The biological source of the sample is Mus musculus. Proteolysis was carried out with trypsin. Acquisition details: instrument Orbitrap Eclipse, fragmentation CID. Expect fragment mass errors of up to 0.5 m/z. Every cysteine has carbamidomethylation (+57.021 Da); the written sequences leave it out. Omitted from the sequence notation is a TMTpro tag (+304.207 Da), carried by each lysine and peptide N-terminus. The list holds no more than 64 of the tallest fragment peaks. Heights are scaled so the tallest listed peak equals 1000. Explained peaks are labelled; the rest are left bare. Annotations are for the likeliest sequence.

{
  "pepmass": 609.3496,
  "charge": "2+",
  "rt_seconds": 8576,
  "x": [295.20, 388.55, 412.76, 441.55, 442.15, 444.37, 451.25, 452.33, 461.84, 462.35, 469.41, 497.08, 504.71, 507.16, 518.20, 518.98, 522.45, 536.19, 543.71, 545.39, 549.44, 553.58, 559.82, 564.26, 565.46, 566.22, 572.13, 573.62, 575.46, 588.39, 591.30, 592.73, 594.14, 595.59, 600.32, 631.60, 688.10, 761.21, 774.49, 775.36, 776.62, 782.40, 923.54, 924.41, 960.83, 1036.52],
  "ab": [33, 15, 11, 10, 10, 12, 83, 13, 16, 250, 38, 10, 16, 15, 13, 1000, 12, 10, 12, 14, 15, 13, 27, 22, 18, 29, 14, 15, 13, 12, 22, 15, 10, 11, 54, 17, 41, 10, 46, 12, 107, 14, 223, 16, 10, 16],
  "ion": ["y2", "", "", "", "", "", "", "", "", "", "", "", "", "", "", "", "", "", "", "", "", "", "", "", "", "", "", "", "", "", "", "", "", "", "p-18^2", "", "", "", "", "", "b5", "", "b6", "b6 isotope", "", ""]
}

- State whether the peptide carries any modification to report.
  No modification to report.

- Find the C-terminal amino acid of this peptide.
  It is tyrosine (Y).

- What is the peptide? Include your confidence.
  MIGGLFIY
Conf.: 99%
Also possible: none

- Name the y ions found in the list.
  y2.

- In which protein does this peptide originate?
  AP-2 complex subunit mu (Ap2m1, P84091), residues 1 to 8.

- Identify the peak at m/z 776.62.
  The annotation at m/z 776.62 is b5, which stands for the first 5 residues (MIGGL), charge 1+.

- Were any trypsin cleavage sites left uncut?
  None.